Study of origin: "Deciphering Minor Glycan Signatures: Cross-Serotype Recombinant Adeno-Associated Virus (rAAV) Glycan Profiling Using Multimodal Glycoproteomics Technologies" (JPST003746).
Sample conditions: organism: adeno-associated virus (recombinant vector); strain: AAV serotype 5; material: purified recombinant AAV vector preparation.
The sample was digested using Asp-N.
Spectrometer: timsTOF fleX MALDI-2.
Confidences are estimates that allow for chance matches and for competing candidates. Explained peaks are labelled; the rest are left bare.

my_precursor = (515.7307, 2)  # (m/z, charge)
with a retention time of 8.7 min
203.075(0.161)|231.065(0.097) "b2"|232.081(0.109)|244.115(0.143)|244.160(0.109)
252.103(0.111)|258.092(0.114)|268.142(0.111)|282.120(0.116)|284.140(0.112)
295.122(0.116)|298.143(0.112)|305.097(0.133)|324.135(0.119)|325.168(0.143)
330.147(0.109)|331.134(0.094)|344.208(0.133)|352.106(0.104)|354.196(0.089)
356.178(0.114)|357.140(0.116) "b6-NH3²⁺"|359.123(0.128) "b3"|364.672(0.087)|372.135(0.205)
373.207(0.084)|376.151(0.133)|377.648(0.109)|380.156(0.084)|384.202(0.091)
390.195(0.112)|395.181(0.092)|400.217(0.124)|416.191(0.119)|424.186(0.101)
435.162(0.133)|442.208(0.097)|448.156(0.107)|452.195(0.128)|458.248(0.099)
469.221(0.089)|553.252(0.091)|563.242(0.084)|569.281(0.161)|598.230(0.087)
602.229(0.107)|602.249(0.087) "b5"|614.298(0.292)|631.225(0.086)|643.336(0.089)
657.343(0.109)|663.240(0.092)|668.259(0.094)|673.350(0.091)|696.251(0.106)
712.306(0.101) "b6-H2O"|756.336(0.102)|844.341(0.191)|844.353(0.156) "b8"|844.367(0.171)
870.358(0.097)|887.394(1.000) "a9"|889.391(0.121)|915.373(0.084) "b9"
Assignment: DDQSRQGGAP, probable
Modified residues: none | Formula: C39H63N15O18 | Calculated mass: 1029.4476 Da | Intensity explained: 21% | Cleavages seen: 5 of 9